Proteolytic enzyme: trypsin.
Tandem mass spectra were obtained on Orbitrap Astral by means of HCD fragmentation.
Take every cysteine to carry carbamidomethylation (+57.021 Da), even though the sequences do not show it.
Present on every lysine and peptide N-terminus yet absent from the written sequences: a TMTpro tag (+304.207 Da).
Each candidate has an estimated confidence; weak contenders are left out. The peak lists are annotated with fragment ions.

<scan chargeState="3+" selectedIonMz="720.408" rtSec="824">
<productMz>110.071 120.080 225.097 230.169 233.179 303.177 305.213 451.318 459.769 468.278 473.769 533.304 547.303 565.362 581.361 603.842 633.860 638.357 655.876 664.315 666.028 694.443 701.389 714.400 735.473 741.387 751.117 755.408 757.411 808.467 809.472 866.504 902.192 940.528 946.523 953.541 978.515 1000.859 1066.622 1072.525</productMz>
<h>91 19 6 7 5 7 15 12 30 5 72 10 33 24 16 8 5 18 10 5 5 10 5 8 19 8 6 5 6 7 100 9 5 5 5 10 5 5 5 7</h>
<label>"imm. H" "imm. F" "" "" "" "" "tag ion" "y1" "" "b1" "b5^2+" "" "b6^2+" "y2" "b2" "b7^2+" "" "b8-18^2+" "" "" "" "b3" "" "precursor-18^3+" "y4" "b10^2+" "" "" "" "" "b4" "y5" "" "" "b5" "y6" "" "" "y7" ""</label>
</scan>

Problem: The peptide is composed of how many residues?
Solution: Number of residues: 13.

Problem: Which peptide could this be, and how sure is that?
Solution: YLLDHFLSMGINK
ID confidence: 0.99
Next best: n/a

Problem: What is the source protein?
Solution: Kinesin-like protein KIF21A (KIF21A, Q7Z4S6), residues 1039 to 1051.

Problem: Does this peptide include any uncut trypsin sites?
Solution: Missed sites: 0.

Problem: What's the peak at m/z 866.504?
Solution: m/z 866.504 = y5; the last 5 residues (MGINK), charge 1+.

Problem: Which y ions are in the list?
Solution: y1, y2, y4, y5, y6 and y7.